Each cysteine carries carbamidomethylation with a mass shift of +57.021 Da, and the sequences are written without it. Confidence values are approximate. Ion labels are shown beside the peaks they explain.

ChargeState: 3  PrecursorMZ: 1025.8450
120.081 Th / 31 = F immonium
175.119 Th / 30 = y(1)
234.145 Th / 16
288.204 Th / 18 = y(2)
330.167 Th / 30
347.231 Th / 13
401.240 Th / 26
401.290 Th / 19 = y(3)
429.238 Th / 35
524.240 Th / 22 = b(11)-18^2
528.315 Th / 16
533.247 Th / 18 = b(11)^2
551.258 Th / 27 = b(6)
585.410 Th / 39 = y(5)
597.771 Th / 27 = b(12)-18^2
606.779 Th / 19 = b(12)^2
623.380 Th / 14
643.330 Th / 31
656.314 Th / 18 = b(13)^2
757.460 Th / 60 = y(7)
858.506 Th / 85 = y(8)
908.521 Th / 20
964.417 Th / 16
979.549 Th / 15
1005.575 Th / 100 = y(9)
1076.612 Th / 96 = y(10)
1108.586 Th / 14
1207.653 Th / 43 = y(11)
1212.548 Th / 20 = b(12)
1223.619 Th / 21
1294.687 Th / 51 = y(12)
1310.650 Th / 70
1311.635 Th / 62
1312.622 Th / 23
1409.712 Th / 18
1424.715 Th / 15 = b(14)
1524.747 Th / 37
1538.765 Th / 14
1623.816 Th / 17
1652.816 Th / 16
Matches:
* ASPGHTPGCVTFVLNDQSMAFTGDALLIR [98%]
Calculated mass: 3074.4954 Da | Error: +5.8 ppm | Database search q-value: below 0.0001 | Source protein: Persulfide dioxygenase ETHE1, mitochondrial (Ethe1, Q9DCM0) | Species: Mus musculus | Observed mass: 3074.513 Da
Probable second peptide in the scan: LTDVVDVSDEAGLDYLLSK (2+, m/z 1026.52): 234.15: y(2), 330.17: b(3), 347.23: y(3), 429.24: b(4), 623.38: y(5), 643.33: b(6), 979.55: y(9), 1108.59: y(10), 1223.62: y(11), 1310.65: y(12), 1409.71: y(13), 1524.75: y(14), 1623.82: y(15)

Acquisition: The origin of the sample is Mus musculus. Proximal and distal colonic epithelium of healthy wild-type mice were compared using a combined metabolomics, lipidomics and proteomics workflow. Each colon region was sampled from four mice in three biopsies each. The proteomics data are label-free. Sample details: genotype: wild type; health: healthy. The peptides result from digestion with trypsin. Which instrument and fragmentation? Q Exactive HF-X and HCD.